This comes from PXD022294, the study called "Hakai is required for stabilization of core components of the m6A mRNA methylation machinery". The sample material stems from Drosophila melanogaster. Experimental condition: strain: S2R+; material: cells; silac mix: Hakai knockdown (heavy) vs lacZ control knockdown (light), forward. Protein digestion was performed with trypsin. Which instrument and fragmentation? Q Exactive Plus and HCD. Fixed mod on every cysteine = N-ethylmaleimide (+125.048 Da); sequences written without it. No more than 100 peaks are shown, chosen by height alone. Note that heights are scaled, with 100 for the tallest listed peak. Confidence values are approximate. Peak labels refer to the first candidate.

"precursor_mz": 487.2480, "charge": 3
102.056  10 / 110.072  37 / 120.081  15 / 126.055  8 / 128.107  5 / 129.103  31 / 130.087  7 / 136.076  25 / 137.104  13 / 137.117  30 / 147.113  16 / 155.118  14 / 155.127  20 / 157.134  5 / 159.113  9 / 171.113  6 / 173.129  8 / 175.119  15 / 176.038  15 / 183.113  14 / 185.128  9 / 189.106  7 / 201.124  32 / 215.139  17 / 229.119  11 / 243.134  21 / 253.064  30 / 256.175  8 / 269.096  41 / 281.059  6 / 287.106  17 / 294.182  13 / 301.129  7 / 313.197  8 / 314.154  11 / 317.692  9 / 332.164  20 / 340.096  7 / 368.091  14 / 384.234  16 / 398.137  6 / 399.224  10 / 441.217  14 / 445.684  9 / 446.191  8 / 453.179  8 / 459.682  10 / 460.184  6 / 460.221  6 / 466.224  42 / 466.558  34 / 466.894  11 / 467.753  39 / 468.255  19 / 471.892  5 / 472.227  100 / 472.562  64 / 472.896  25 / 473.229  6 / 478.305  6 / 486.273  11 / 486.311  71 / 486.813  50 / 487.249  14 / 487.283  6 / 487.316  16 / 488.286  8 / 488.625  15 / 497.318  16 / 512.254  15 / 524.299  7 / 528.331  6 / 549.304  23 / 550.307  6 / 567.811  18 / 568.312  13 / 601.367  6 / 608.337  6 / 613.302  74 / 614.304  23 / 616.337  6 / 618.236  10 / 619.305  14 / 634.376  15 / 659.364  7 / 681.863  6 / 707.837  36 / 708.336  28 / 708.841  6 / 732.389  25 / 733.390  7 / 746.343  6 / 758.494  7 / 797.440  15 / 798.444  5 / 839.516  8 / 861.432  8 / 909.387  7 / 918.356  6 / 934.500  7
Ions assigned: y1 155.127 | y2 256.175 | y3 313.197 | y4 384.234 | y5 497.318 | y6 634.376 | y6(2+) 317.692 | y7 797.440 | y7(2+) 399.224 | y8 934.500 | y8(2+) 467.753 | y9(2+) 524.299 | y10(2+) 567.811 | y11(2+) 616.337 | y1-H2O 137.117 | precursor(3+) 487.249 | imm. H 110.072 | imm. Y 136.076 | y8(2+)+i 468.255 | y10(2+)+i 568.312 | y7+i 798.444
Peptide matches:
- CPSIHYHLAGTK(+8) (near certain)
Mods: a heavy SILAC label on K12; Chemical formula: C59[13C]6H98N16[15N]2O18S; Calculated monoisotopic mass: 1458.7169 Da; Explained intensity: 20%; Bonds covered: 11 of 11; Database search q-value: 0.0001